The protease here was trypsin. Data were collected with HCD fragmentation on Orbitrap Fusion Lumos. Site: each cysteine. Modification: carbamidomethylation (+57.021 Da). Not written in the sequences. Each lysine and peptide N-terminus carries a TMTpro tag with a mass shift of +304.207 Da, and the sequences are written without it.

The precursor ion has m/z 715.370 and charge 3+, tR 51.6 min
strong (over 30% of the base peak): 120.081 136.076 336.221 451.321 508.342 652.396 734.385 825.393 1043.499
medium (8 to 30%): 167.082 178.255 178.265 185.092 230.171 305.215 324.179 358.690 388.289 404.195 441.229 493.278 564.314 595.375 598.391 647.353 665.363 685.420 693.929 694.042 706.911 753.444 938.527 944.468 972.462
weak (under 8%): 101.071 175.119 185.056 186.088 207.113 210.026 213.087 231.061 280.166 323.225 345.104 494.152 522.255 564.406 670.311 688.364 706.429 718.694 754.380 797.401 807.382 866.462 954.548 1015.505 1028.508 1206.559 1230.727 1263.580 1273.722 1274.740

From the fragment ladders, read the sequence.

A precursor at m/z 715.370 with charge 3+ means a neutral mass of 2143.088 Da.

In the y series, reading runs from the C-terminus and begins at water plus a proton (19.018):
y1 451.321: +432.303 = K(+304.21)
y2 508.342: +57.021 = G
y3 595.375: +87.033 = S
y4 652.396: +57.021 = G
y5 753.444: +101.048 = T
y7 938.527: +185.083 = a mass that would fit A + N, or G + Q
Last y -> MH+ (whole peptide): 1205.57 = residues not identified by this step

The b-ion series, read from the N-terminus, with a start of 1.007 (one proton):
b2 493.278: +492.271 = a mass that would fit G + M, or S + T, after taking off the terminal +304.21
b3 564.314: +71.036 = A
b4 665.363: +101.049 = T
b5 825.393: +160.030 = C(+57.02)
b6 972.462: +147.069 = F
b7 1043.499: +71.037 = A
b8 1206.559: +163.060 = Y
b9 1263.580: +57.021 = G

b 1263.580 plus y 753.444 differs from the neutral mass plus two protons by 128.08 = Q

That gives [492.271 Da]ATCFAYGQTGSGK; these steps do not settle the rest.

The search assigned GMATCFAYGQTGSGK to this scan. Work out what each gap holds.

492.271 = (+304.21)-GM (calculated 492.269)
Its calculated mass is 2143.069 Da, and the precursor gives 2143.088.

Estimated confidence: 0.90
Identified fragments:
- y1 +K, 451.321
- y2 +G, 508.342
- y3 +S, 595.375
- y4 +G, 652.396
- y5 +T, 753.444
- y7 +GQ, 938.527
- b2 +GM, 493.278
- b3 +A, 564.314
- b4 +T, 665.363
- b5 +C, 825.393
- b6 +F, 972.462
- b7 +A, 1043.499
- b8 +Y, 1206.559
- b9 +G, 1263.580
- b4-18, 647.353
- b5-18, 807.382
- a5, 797.401
- a6, 944.468
- a7, 1015.505
- int. GQ, 186.088
- Imm-Q, 101.071
- Imm-F, 120.081
- Imm-Y, 136.076
- whole tag, 305.215